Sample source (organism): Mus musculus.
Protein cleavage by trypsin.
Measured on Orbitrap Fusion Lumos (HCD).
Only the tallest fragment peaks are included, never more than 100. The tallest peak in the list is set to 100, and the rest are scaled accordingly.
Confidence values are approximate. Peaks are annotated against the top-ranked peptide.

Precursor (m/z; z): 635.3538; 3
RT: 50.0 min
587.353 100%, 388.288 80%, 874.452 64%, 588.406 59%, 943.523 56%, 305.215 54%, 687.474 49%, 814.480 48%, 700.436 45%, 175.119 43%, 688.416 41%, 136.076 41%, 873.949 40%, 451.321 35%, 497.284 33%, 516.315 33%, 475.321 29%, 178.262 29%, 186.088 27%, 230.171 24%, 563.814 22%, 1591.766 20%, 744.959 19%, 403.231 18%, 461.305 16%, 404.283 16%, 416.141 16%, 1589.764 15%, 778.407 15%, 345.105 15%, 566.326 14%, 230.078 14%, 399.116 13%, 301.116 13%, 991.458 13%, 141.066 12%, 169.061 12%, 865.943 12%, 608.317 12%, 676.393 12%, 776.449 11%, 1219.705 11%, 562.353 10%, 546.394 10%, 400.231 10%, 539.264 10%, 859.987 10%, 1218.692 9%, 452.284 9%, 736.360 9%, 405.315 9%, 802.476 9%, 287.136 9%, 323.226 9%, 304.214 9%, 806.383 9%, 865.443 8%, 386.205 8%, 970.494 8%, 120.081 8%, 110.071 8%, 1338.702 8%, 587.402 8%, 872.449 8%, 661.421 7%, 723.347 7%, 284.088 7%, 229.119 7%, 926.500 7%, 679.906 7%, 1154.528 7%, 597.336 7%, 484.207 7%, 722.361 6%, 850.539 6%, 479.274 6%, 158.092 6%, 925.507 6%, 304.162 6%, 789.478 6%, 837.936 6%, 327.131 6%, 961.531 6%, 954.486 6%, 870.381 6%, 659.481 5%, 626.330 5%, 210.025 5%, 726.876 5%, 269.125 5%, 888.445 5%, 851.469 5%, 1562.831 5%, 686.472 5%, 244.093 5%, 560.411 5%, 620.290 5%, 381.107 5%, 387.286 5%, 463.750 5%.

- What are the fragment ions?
    175.119 y1
  304.162 y2
  403.231 y3
  516.315 y4
  587.353 y5
  700.436 y6
  814.480 y7
  943.523 y8
  688.416 y9++
  744.959 y10++
  802.476 y11++
  859.987 y12++
  186.088 b2
  301.116 b3
  416.141 b4
  961.531 b6
  287.136 y2-NH3
  386.205 y3-NH3
  925.507 y8-H2O
  926.500 y8-NH3
  463.750 y8-NH3++
  679.906 y9-NH3++
  851.469 y12-NH3++
  169.061 b2-NH3
  284.088 b3-NH3
  399.116 b4-NH3
  158.092 a2
  345.105 int. NDD
  661.421 int. DLK(+304.21)
  676.393 int. K(+304.21)EN
  776.449 int. DDLK(+304.21)
  789.478 int. LK(+304.21)EN
  305.215 intact tag

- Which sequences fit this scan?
  ANDDLK(+304.21)ENIAIVER, 99%